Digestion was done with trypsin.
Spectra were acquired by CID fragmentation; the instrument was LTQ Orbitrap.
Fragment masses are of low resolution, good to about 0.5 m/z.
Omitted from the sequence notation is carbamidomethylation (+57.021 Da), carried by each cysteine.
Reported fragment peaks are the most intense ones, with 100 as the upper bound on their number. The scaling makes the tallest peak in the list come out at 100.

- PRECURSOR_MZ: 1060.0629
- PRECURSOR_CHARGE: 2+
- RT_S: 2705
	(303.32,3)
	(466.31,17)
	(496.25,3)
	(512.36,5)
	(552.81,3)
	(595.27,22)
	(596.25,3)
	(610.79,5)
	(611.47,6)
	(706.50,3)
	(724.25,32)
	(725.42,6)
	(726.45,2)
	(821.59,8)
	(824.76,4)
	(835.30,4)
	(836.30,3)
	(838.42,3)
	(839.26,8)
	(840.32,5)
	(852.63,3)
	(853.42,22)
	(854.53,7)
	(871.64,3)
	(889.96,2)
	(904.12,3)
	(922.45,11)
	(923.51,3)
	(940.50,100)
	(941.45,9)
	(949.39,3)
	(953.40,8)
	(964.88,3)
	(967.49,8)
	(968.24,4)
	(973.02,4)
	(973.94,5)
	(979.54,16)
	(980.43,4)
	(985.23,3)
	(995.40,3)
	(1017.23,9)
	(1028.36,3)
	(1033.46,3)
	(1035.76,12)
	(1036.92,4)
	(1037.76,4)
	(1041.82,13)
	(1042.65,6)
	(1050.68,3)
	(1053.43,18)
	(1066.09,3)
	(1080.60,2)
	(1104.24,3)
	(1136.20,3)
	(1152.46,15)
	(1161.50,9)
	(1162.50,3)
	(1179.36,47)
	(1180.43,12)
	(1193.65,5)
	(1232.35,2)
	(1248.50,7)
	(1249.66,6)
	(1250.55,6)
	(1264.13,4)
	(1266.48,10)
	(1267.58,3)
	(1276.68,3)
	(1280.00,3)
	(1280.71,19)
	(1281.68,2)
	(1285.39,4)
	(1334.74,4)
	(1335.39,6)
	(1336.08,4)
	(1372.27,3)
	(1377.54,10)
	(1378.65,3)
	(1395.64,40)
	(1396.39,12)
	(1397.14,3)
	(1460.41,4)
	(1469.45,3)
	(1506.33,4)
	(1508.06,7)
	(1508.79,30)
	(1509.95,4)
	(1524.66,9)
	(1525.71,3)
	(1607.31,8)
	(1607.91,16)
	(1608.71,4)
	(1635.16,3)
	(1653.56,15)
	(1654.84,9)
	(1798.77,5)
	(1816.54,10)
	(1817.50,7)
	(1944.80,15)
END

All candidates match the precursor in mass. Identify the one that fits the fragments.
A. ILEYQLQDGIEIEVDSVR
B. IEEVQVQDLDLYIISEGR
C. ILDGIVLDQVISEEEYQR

ILDGIVLDQVISEEEYQR, labeled C. b and y ions with a match: 1 for A, 3 for B and 22 for C.

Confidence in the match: 0.90
Annotation: 466.31 = y3; 512.36 = b5; 595.27 = y4; 596.25 = y4 13C; 611.47 = b6; 706.50 = b7-H2O; 724.25 = y5; 725.42 = y5 13C; 821.59 = b8-H2O; 835.30 = y6-H2O; 839.26 = b8; 840.32 = b8 13C; 853.42 = y6; 854.53 = y6 13C; 922.45 = y7-H2O; 923.51 = y7-H2O 13C; 940.50 = y7; 941.45 = y7 13C; 949.39 = b9-H2O; 967.49 = b9; 1053.43 = y8; 1152.46 = y9; 1161.50 = b11-H2O; 1179.36 = b11; 1180.43 = b11 13C; 1266.48 = b12; 1267.58 = b12 13C; 1280.71 = y10; 1281.68 = y10 13C; 1377.54 = y11-H2O or b13-H2O; 1395.64 = y11; 1508.79 = y12; 1509.95 = y12 13C; 1524.66 = b14; 1525.71 = b14 13C; 1607.91 = y13; 1653.56 = b15; 1798.77 = b16-H2O; 1944.80 = b17